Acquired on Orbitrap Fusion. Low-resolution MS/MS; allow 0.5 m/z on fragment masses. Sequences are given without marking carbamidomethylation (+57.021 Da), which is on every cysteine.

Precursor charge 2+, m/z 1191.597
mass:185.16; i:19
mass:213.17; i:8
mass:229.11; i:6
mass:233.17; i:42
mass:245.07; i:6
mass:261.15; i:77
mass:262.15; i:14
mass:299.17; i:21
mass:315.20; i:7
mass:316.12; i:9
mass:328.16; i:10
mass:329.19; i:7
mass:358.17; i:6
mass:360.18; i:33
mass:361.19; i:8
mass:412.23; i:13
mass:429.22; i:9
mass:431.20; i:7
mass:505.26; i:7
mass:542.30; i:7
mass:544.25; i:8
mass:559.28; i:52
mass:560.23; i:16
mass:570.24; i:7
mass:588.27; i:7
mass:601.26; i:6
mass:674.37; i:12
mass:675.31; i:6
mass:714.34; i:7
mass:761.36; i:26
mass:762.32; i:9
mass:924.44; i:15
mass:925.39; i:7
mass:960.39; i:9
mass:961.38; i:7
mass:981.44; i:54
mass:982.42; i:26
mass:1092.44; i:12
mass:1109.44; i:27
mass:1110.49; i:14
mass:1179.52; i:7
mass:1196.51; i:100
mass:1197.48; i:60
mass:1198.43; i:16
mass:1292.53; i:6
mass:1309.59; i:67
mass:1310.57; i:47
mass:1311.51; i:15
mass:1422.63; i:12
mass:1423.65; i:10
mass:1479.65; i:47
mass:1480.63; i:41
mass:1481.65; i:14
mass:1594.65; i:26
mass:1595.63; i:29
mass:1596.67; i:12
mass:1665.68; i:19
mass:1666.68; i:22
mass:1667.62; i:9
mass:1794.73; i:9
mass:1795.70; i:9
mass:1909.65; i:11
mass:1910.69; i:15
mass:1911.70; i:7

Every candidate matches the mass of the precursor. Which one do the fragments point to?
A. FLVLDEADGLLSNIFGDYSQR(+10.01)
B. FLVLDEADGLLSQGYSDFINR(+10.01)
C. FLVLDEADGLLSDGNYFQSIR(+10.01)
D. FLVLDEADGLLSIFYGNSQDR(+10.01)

Final answer: B, FLVLDEADGLLSQGYSDFINR(+10.01). Tally of matched b and y ions: 14 for A, 21 for B, 14 for C and 14 for D.

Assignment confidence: 99%
Peak labels: y10 1196.51, b2 261.15, y11 1309.59, y10+i 1197.48, y8 981.44, y4 559.28, y13 1479.65, y11+i 1310.57, a2 233.17, y13+i 1480.63, b3 360.18, y14+i 1595.63, y9 1109.44, y14 1594.65, y8+i 982.42, y6 761.36, y15+i 1666.68, y2 299.17, y1 185.16, y15 1665.68, y4+i 560.23, y7 924.44, y9+i 1110.49, y3 412.23, y9-NH3 1092.44, y5 674.37, y12 1422.63, y12+i 1423.65, y16 1794.73, y16+i 1795.70, y6+i 762.32, b9 960.39, b3+i 361.19, y10-NH3 1179.52, b5 588.27, y4-NH3 542.30, y7+i 925.39, b5-H2O 570.24, y11-NH3 1292.53, y5+i 675.31